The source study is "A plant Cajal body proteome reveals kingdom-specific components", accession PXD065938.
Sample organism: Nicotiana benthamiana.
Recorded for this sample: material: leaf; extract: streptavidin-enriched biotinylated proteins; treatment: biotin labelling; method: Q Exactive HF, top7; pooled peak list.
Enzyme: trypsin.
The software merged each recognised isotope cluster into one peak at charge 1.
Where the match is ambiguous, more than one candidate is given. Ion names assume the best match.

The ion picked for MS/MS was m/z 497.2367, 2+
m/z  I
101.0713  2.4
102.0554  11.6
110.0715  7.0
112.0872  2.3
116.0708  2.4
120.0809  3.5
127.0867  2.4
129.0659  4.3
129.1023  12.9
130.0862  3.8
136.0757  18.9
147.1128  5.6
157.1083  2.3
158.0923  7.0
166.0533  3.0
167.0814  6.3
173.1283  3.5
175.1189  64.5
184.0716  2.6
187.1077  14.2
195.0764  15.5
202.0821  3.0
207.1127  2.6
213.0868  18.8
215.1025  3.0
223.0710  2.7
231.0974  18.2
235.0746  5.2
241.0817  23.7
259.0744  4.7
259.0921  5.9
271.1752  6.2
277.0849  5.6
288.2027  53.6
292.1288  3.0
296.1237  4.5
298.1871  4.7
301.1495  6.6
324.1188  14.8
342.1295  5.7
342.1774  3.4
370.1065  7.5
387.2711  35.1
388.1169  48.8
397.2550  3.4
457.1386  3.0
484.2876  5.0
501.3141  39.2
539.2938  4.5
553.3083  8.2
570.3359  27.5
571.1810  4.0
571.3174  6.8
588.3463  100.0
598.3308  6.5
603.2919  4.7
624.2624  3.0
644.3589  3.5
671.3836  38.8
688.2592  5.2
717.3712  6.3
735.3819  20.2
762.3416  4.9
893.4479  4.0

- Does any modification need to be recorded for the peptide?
  Yes: oxidation on M3.

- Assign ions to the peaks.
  {"175.1189": "y1 +R", "288.2027": "y2 +L", "387.2711": "y3 +V", "501.3141": "y4 +N", "588.3463": "y5 +S", "735.3819": "y6 +M[+15.9949]", "259.0921": "b2 +EE", "157.1083": "y1-H2O", "158.0923": "y1-NH3", "271.1752": "y2-NH3", "484.2876": "y4-NH3", "570.3359": "y5-H2O", "571.3174": "y5-NH3", "671.3836": "y6-CH4SO", "717.3712": "y6-H2O", "241.0817": "b2-H2O", "342.1295": "b3-CH4SO", "388.1169": "b3-H2O", "688.2592": "b6-H2O", "102.0554": "a1", "231.0974": "a2", "184.0716": "internal SN-H2O", "202.0821": "internal SN", "235.0746": "internal M[+15.9949]S", "259.0744": "internal EM[+15.9949]-H2O", "277.0849": "internal EM[+15.9949]", "301.1495": "internal SNV", "112.0872": "imm R-NH3"}

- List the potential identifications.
  EEM[+15.9949]SNVLR 99%